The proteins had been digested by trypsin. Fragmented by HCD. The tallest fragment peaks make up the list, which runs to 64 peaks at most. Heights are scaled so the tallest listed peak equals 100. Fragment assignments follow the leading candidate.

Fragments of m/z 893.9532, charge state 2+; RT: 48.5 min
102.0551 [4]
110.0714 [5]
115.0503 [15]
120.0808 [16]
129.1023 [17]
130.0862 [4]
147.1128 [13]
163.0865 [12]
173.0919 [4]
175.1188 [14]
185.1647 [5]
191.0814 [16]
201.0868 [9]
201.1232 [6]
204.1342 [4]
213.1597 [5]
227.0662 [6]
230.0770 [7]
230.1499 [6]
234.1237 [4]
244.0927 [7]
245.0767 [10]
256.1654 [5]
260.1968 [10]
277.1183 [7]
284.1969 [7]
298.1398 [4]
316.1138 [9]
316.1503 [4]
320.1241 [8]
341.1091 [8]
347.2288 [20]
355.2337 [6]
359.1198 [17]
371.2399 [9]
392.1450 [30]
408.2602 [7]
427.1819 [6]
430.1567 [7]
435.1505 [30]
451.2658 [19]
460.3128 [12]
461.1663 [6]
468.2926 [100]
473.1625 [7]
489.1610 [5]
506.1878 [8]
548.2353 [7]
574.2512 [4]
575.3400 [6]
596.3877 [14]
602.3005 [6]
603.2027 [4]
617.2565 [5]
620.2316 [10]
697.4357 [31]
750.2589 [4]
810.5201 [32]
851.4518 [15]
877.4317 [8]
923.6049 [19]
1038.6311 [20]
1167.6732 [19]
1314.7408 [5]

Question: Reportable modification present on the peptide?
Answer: Yes. Mods: carbamylation on the N-terminus.

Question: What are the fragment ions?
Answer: y1 (175.1188), y3 (371.2399), y4 (468.2926), y5 (596.3877), y6 (697.4357), y7 (810.5201), y8 (923.6049), y9 (1038.6311), y10 (1167.6732), y11 (1314.7408), b1 (115.0503), b2 (244.0927), b3 (359.1198), b4 (473.1625), b5 (620.2316), y4-NH3 (451.2658), y10-H2O 2+ (575.3400), b3-H2O (341.1091), b5-NH3 (603.2027), internal-ED-H2O (227.0662), internal-DN (230.0770), internal-TK (230.1499), internal-ED (245.0767), internal-FE (277.1183), internal-FED (392.1450), internal-EDNF (506.1878), Imm-E (102.0551), Imm-F (120.0808)

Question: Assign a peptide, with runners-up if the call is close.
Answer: (carb)-AEDNFEDIITKPPVR (very high)

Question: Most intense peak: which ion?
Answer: m/z 468.2926 corresponds to y4, i.e. the last 4 residues (PPVR), charge 1+.

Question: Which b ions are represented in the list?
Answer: b1, b2, b3, b4 and b5.

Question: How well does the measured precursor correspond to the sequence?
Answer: The error is +1.2 ppm, given a calculated m/z of 893.9521.